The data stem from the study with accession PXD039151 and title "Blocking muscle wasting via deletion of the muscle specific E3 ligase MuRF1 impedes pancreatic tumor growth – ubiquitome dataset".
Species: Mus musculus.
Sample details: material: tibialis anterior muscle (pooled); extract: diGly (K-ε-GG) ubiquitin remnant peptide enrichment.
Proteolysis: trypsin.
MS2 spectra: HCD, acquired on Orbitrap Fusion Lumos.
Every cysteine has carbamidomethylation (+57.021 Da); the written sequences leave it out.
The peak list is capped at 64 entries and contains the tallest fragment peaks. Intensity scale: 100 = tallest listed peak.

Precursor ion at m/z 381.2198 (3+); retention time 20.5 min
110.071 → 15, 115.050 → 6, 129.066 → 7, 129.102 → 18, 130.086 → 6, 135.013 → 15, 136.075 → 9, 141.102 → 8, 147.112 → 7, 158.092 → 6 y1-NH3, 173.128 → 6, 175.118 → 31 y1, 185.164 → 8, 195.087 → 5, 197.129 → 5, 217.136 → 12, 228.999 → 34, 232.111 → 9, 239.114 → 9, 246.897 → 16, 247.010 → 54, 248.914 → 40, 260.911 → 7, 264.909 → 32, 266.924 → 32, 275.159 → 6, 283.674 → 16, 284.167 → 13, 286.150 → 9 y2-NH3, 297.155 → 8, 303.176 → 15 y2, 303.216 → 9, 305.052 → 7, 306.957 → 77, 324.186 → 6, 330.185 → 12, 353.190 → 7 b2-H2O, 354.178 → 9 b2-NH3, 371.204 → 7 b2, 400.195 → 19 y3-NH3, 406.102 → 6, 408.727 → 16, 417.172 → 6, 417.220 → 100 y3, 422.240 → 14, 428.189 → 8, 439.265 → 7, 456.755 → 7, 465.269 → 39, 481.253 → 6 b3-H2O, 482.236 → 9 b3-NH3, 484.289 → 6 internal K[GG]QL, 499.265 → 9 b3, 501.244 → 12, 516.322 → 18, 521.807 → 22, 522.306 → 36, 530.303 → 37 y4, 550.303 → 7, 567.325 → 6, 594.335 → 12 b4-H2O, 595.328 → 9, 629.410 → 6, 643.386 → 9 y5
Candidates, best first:
  QK[GG]QLLNQR, 99%
Mods: a diglycine remnant of ubiquitin on K2
Chemical formula: C47H84N18O15
Theoretical neutral mass: 1140.6364 Da
Precursor error: +1.1 ppm
Cleavages seen: 6 of 7
Taxon: Mus musculus
Observed mass: 1140.638 Da
Stretches of unproven order: Q1-K2